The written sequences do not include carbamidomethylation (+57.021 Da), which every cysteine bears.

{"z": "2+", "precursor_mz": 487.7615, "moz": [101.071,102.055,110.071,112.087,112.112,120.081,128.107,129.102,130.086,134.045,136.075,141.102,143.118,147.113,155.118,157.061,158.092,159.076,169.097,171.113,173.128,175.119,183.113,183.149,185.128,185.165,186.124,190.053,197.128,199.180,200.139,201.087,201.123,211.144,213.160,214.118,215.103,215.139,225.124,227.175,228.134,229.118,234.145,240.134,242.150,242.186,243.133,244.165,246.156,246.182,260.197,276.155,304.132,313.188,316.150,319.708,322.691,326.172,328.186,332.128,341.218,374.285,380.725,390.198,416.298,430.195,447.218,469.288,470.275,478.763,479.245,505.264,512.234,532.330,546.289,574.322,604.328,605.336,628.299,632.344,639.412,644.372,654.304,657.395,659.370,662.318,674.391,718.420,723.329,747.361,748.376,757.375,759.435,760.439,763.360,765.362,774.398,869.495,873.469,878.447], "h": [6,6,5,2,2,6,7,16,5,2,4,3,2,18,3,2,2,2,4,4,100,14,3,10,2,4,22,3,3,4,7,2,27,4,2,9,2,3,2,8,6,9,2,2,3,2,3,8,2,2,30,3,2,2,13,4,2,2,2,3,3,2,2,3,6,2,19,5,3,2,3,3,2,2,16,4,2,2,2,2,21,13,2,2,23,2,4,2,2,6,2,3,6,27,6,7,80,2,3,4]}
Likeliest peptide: TVDLVGNEK
How sure: 99%
Modifications: none; Molecular formula: C41H71N11O16; Calculated monoisotopic mass: 973.5080 Da; Error: +0.4 ppm; Matched intensity: 49%; Bond coverage: 8 of 8; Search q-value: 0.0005; Observed mass: 973.508 Da; Order not fixed by the main ion series: none
Fragment annotation: 147.11 -> y1 | 276.16 -> y2 | 390.20 -> y3 | 447.22 -> y4 | 546.29 -> y5 | 659.37 -> y6 | 774.40 -> y7 | 873.47 -> y8 | 201.12 -> b2 | 316.15 -> b3 | 129.10 -> y1-18 | 130.09 -> y1-17 | 430.20 -> y4-17 | 757.38 -> y7-17 | 183.11 -> b2-18 | 173.13 -> a2 | 479.25 -> precursor-17(2+) | 185.17 -> internal LV-28 | 213.16 -> internal LV | 215.10 -> internal VD | 229.12 -> internal DL | 328.19 -> internal VDL | 102.06 -> imm. E

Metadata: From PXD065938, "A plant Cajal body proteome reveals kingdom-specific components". The sample comes from Nicotiana benthamiana. Protease: trypsin. Where isotope peaks gave a fragment's charge, it was converted to its singly charged m/z.